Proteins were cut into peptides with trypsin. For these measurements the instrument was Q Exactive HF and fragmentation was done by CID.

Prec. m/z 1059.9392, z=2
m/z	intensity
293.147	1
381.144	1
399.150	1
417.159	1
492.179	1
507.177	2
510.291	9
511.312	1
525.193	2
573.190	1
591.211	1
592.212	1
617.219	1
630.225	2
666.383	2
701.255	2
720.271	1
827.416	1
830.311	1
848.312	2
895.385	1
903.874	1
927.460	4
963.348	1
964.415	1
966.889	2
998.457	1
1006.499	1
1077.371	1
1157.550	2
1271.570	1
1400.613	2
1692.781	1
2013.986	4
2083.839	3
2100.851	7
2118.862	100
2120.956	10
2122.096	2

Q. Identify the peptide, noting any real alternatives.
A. EGETC[Propionamide]GAEDNDTC[Carbamidomethyl]GVSLYK
Reliability: high

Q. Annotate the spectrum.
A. 293.15 y2-NH3; 399.15 b4-H2O; 417.16 b4; 510.29 y4; 573.19 b5-H2O; 591.21 b5; 630.23 b6-H2O; 666.38 y6; 701.26 b7-H2O; 830.31 b8-H2O; 848.31 b8; 927.46 y8; 963.35 b9; 966.89 y17++; 1077.37 b10; 1271.57 y11; 1400.61 y12; 2118.86 p

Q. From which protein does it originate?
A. Fibulin-2 (Fbln2, P37889), residues 488 to 506.

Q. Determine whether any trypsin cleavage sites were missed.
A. Zero missed sites.